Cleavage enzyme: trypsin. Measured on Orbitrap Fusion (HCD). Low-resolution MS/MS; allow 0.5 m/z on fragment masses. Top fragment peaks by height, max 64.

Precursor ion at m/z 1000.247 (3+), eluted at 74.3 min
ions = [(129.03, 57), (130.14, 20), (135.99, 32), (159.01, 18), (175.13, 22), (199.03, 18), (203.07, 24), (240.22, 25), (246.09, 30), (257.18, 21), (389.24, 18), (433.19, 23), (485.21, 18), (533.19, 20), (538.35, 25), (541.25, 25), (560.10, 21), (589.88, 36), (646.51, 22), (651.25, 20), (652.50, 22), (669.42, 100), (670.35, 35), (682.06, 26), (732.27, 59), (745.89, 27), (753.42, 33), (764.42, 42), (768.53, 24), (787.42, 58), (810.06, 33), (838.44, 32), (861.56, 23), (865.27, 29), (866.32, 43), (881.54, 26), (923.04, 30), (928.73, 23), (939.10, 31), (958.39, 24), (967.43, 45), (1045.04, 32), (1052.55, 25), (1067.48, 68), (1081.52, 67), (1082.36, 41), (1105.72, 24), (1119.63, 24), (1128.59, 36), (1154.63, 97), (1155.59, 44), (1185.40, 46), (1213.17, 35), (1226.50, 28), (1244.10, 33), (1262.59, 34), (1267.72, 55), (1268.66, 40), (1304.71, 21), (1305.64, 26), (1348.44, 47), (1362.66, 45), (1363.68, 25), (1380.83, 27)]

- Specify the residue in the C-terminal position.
  Arginine [R].

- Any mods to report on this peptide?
  Negative.

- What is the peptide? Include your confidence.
  RAIQQQIENPLAQQILSGELVPGKVIR (prob. 0.99)

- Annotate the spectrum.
  y6 (669.42) | y11 (1154.63) | y10 (1067.48) | b9 (1081.52) | a1 (129.03) | y12 (1267.72) | b8 (967.43) | b12 (1362.66) | y11 M+1 (1155.59) | b15²⁺ (866.32) | b9 M+1 (1082.36) | y12 M+1 (1268.66) | b10²⁺ (589.88) | y6 M+1 (670.35) | b14²⁺ (810.06) | b7 (838.44) | b16²⁺ (923.04) | b13²⁺ or y14-H2O²⁺ (745.89) | y13 (1380.83) | y8 (881.54) | b12²⁺ or y13-H2O²⁺ (682.06) | b12 M+1 (1363.68) | b9²⁺ (541.25) | y7 (768.53) | y1 (175.13) | b11²⁺ (646.51)

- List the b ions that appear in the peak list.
  b7, b8, b9, b10, b11, b12, b14, b15 and b16.

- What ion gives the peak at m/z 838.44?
  m/z 838.44: b7, the first 7 residues (RAIQQQI), charge 1+.

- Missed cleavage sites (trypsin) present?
  2 left uncut: after R1 and K24.